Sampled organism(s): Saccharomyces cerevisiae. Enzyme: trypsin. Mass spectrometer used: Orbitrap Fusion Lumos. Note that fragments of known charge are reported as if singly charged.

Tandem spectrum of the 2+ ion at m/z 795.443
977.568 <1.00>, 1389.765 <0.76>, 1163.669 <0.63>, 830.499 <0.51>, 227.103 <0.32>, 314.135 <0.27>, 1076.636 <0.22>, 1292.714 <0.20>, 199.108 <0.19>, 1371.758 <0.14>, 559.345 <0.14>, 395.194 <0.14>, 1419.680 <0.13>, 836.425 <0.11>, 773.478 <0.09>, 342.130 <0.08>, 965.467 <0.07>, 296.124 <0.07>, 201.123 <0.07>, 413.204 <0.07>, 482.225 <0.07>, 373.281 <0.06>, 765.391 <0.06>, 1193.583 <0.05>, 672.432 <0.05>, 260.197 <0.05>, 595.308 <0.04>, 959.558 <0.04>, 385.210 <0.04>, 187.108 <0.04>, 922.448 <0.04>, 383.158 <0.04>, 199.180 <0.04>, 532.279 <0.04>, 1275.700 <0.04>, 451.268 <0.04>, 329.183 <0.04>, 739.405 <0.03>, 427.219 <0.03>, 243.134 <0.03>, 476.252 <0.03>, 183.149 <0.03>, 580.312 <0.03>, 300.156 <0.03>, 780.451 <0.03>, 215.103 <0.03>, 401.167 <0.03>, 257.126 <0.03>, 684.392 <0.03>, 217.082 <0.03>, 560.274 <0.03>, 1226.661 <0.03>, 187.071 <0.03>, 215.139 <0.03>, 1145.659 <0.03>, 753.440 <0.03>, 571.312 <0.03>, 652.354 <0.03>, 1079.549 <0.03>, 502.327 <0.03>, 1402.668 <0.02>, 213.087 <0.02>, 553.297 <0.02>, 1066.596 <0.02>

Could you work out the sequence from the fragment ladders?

Precursor: m/z 795.443; charge: 2+; neutral mass: 1588.871 Da.

y-ion series, C-terminus onward, starting at 19.018 (water plus a proton):
y2 260.197: +241.179 = a gap that fits K + L/I (order open)
y3 373.281: +113.084 = L/I
y4 502.327: +129.046 = E
y5 559.345: +57.018 = G
y6 672.432: +113.087 = L/I
y7 773.478: +101.046 = T
y8 830.499: +57.021 = G
y9 977.568: +147.069 = F
y10 1076.636: +99.068 = V
y11 1163.669: +87.033 = S
y12 1292.714: +129.045 = E
y13 1389.765: +97.051 = P
Remainder from the last y ion to MH+: 200.11 = a gap that fits L/I + S, or T + V (order open)

b fragments, read from the N-terminus, starting with one proton (1.007):
b2 201.123: +200.116 = a gap that fits L/I + S, or T + V (order open)
b4 427.219: +226.096 = a gap that fits E + P (order open)

That gives [gap 200.116]PESVFGTLGEL[gap 241.179]; these steps do not settle the rest. Read L as L or I.

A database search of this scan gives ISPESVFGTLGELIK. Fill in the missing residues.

200.116: IS, 200.116 by calculation
241.179: IK, 241.179 by calculation
Whole peptide: calculated 1588.871 Da, measured 1588.871.

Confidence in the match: confident
Peak identities:
int. GE: 187.07
int. SV: 187.11
int. PE-CO: 199.11
b2: 201.12
int. TL: 215.14
int. ES: 217.08
int. PE: 227.10
int. EL: 243.13
y2: 260.20
int. SPE-H2O: 296.12
int. LGE: 300.16
int. SPE: 314.14
int. GTLG: 329.18
y3: 373.28
int. SPES: 401.17
int. PESV: 413.20
b4: 427.22
y4: 502.33
y5: 559.35
int. PESVF: 560.27
b6-H2O: 595.31
y6: 672.43
y7: 773.48
y8: 830.50
y9-H2O: 959.56
y9: 977.57
y10: 1076.64
y11-H2O: 1145.66
y11: 1163.67
y12: 1292.71
y13-H2O: 1371.76
y13: 1389.77